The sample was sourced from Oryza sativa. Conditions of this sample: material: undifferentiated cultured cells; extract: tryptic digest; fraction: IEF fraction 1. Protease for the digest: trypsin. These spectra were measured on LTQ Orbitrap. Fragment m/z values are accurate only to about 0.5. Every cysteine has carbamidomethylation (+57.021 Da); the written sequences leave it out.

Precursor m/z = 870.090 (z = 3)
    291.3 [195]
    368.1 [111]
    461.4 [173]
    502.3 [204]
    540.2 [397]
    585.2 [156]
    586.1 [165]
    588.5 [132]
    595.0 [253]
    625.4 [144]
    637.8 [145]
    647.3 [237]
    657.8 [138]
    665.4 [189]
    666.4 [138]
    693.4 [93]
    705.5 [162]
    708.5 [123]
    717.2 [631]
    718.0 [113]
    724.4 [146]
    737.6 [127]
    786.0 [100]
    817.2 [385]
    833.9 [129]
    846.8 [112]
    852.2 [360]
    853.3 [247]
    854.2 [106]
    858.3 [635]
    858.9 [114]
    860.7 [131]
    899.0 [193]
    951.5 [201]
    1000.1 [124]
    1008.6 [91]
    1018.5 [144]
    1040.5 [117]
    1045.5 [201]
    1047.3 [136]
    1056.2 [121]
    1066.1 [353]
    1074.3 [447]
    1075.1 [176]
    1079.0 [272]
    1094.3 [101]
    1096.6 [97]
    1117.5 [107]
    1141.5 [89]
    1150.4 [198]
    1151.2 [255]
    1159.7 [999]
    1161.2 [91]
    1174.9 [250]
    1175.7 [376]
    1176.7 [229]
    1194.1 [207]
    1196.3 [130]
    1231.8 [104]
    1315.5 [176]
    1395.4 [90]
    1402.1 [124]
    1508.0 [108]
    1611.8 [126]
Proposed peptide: RVDIDGATAFAASGTPADCASLGISGK (strong, 90%)
Monoisotopic mass: 2607.2599 Da | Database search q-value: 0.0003 | Precursor neutral mass: 2607.248 Da
Interpreted peaks: [(291.3, "y3"), (461.4, "y5"), (540.2, "y11++"), (588.5, "y12++"), (595.0, "b12++"), (708.5, "b15-H2O++"), (717.2, "b15++"), (858.9, "b18++"), (1074.3, "b22++"), (1094.3, "b23-H2O++"), (1117.5, "b11"), (1159.7, "b24++"), (1175.7, "y12"), (1176.7, "y12 13C"), (1194.1, "b25-H2O++"), (1231.8, "b26++")]